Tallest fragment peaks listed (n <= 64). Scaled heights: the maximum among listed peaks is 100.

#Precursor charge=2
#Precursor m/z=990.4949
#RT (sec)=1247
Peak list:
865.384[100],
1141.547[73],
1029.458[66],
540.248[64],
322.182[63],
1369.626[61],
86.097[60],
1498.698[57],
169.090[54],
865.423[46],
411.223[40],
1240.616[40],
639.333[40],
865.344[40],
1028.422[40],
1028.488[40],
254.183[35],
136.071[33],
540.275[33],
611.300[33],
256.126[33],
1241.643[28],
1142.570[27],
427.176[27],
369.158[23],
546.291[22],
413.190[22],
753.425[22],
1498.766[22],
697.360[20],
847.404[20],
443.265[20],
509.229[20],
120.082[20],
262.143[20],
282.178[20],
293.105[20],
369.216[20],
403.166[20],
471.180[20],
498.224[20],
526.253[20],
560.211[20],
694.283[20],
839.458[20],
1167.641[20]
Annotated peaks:
ion	m/z
y2	322.182
y7	865.384
y9	1141.547
y10	1240.616
y11	1369.626
y12	1498.698
b4	369.216
b8	839.458
imm L/I	86.097
imm F	120.082
ID: LSPAIEEVLYPAMEDFR - 0.90
PTMs: none; Precursor mass error: +2.1 ppm; Explained intensity: 32%; Protein: Holliday junction branch migration complex subunit RuvB (ruvB, O25699); Neutral mass: 1978.975 Da; Order not shown by the fragments: L1-A4, L9-Y10, P11-D15, F16-R17

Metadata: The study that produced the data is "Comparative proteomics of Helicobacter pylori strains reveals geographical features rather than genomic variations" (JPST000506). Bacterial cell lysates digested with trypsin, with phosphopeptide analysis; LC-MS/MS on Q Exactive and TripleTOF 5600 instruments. Conditions of this sample: organism: Helicobacter pylori. Protease: trypsin.